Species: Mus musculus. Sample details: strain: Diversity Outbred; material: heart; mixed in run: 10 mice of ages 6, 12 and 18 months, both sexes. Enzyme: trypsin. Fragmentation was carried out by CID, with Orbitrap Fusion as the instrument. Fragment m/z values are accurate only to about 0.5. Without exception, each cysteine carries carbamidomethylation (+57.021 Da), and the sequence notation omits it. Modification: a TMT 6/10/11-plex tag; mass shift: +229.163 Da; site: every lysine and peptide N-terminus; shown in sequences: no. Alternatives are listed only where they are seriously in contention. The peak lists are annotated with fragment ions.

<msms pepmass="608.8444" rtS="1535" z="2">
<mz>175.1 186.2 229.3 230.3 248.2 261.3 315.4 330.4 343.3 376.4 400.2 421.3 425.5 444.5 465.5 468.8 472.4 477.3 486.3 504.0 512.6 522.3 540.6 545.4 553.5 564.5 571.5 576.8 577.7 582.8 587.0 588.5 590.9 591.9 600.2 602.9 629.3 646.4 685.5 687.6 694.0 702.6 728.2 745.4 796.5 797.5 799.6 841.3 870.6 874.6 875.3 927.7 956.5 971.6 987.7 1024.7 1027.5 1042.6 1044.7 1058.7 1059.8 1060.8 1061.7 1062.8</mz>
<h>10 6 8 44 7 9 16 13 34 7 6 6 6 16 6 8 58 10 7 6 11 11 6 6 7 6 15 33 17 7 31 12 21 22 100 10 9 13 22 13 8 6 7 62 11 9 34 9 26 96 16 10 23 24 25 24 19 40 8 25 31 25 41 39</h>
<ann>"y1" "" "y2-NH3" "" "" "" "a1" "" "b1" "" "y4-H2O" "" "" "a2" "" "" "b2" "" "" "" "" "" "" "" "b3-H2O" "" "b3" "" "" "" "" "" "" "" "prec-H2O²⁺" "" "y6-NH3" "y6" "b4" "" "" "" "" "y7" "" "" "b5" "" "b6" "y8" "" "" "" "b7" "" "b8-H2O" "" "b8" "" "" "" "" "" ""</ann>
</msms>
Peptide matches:
- IEVNNATAR | 0.99
PTMs: only the fixed ones; Chemical formula: C48[13C]4H90N15[15N]O17; Calculated mass: 1215.6774 Da; Precursor error: -2.6 ppm; Measured neutral mass: 1215.674 Da; Residues the ladder does not order: none